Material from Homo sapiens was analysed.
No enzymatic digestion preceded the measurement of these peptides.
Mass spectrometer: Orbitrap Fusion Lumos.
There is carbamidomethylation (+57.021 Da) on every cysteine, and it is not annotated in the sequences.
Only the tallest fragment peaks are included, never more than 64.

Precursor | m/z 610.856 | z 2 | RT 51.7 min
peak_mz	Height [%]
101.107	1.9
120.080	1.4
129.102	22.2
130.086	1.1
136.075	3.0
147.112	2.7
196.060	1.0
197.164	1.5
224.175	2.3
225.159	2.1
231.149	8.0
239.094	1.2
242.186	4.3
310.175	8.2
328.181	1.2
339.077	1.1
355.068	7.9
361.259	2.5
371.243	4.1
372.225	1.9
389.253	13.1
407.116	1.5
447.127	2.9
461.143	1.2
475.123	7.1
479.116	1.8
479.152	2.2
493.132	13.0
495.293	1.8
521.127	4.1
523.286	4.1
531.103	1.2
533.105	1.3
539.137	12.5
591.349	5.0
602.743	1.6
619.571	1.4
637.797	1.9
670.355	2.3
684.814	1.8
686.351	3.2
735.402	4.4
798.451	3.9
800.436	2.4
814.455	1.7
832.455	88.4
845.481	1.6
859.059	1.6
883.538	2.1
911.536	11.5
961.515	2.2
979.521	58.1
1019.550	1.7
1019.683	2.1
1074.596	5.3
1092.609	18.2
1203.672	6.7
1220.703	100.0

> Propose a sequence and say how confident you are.
KLFPGSPAIYK - confident, 99%

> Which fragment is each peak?
1220.703 (precursor), 832.455 (y8), 979.521 (y9), 129.102 (y1-H2O), 1092.609 (y10), 389.253 (b3), 911.536 (b9), 310.175 (y2), 1074.596 (b10), 591.349 (y5), 735.402 (y7), 242.186 (b2), 523.286 (internal PGSPAI), 371.243 (b3-H2O), 798.451 (b8), 136.075 (immonium Y), 147.112 (y1), 361.259 (a3), 224.175 (b2-H2O), 961.515 (y9-H2O), 225.159 (b2-NH3), 883.538 (a9), 372.225 (b3-NH3), 101.107 (a1), 120.080 (immonium F), 130.086 (y1-NH3)

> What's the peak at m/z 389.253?
The ion b3 accounts for m/z 389.253: the first 3 residues (KLF), charge 1+.

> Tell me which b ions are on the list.
b2, b3, b8, b9 and b10.

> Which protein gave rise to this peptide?
RANBP2-like and GRIP domain-containing protein 1 (RGPD1, P0DJD0), residues 114 to 124; it is shared, with other genes numbering 6.

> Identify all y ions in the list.
y1, y2, y5, y7, y8, y9 and y10.